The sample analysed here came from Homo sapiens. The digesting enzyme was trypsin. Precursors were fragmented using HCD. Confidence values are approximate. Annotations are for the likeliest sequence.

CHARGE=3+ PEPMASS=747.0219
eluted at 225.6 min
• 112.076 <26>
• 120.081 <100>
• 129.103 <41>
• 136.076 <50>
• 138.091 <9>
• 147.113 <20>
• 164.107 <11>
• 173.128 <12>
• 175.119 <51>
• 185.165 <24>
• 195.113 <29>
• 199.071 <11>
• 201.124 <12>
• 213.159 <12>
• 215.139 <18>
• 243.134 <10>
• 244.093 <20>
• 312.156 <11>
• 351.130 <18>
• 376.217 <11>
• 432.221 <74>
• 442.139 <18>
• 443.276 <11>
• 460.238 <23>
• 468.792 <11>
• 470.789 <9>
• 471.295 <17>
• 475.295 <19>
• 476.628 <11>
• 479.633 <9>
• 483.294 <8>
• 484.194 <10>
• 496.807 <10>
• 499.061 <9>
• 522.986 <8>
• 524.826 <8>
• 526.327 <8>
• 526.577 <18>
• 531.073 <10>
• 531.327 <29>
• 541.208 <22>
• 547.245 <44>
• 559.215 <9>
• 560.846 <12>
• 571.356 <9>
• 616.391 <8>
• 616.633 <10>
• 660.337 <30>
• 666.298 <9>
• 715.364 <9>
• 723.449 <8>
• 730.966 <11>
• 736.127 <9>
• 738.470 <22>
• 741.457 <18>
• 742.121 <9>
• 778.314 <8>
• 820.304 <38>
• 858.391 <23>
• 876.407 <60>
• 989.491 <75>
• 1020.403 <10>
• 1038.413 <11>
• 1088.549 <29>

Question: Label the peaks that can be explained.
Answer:
175.119,y1 +R
432.221,y3 +QE
547.245,y4 +D
660.337,y5 +I
876.407,y7 +ES
989.491,y8 +L
1088.549,y9 +V
820.304,b7
1038.413,b9 +FA
858.391,y7-H2O
199.071,b2-NH3
559.215,b5-NH3
1020.403,b9-H2O
173.128,int TV-CO
185.165,int LV-CO
201.124,int TV
213.159,int LV
215.139,int LE-CO
243.134,int LE
244.093,int DQ
120.081,imm(F)

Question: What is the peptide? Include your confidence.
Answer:
  QSC(cam)TVEDFALVLESIDQER, 99%

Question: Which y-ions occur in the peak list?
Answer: y1, y3, y4, y5, y7, y8 and y9.

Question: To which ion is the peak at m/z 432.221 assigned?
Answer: m/z 432.221 corresponds to y3, i.e. the last 3 residues (QER), charge 1+.